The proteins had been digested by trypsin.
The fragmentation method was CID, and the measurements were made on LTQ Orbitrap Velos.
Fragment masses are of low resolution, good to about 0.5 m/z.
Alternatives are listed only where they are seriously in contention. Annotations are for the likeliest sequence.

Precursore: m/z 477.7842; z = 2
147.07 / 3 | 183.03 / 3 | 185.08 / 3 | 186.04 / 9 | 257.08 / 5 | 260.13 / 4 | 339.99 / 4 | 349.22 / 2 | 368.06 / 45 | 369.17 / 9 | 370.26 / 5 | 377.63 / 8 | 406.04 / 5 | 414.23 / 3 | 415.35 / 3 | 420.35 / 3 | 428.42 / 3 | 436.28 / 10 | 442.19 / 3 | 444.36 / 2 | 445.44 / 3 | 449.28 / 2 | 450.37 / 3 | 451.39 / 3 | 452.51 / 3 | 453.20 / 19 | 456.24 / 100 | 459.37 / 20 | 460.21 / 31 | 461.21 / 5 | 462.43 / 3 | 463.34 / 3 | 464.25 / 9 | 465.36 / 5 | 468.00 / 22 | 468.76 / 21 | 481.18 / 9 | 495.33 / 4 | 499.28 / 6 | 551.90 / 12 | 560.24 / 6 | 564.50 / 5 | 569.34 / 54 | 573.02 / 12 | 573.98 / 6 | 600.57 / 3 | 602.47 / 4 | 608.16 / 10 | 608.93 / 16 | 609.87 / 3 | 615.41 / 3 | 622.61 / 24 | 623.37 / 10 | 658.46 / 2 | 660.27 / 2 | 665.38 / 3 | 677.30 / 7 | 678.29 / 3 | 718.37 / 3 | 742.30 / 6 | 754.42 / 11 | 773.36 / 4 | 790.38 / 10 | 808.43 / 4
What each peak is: 456.24 = y4 | 569.34 = y5 | 368.06 = b4-H2O | 754.42 = y7 | 790.38 = b8-H2O | 481.18 = b5-H2O | 369.17 = b4-H2O M+1 | 377.63 = y7^2+ | 677.30 = b7-H2O | 499.28 = b5 | 260.13 = y2 | 147.07 = y1 | 183.03 = b2-H2O
Possible peptides:
  EAGQIPVLK	99%
Monoisotopic mass: 953.5546 Da; Precursor mass error: -0.8 ppm; Share of listed intensity explained: 43%; Cleavages seen: 5 of 8; Precursor neutral mass: 953.554 Da